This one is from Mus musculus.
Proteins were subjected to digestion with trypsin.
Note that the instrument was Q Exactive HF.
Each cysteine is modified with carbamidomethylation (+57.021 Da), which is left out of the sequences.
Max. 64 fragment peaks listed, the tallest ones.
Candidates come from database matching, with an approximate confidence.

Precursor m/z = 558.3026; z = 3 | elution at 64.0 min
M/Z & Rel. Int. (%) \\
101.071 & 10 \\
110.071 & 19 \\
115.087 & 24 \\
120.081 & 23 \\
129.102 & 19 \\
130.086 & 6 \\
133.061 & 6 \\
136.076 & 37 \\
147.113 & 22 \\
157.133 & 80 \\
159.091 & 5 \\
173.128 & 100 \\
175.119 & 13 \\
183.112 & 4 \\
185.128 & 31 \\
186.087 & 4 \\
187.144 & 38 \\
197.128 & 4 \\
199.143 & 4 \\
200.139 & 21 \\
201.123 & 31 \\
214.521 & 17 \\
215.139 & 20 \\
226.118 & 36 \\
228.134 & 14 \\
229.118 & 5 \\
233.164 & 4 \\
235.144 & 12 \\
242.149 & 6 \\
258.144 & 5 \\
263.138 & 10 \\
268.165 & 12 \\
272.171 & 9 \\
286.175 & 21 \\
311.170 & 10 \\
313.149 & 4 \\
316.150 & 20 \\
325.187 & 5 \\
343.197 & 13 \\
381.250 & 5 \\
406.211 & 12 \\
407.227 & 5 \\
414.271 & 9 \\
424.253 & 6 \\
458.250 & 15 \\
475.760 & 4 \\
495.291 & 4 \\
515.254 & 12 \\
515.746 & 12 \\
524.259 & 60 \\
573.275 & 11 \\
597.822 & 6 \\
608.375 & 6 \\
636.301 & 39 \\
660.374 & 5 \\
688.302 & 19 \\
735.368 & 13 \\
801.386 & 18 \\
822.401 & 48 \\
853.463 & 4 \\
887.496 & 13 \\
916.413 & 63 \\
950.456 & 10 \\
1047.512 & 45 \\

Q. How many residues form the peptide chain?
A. The peptide is 16 residues long.

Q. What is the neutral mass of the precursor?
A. From (m/z − 1.00728) × 3 we get 1671.886 Da.

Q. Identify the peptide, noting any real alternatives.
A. AITIAGVPQSVTECVK
Conf.: 0.99
Alternatives: none

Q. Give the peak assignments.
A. 101.071 Imm-Q; 129.102 y1-H2O; 130.086 y1-NH3; 147.113 y1; 157.133 a2; 185.128 b2; 228.134 int(AGV); 242.149 int(IAG); 268.165 b3-H2O; 286.175 b3; 313.149 int(PQS); 325.187 int(VPQ); 343.197 int(TIAG); 381.250 b4-H2O; 406.211 y3; 515.254 y9-H2O 2+; 515.746 y9-NH3 2+; 524.259 y9 2+; 608.375 b7-H2O; 636.301 y5; 735.368 y6; 822.401 y7; 950.456 y8; 1047.512 y9

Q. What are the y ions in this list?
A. y1, y3, y5, y6, y7, y8 and y9.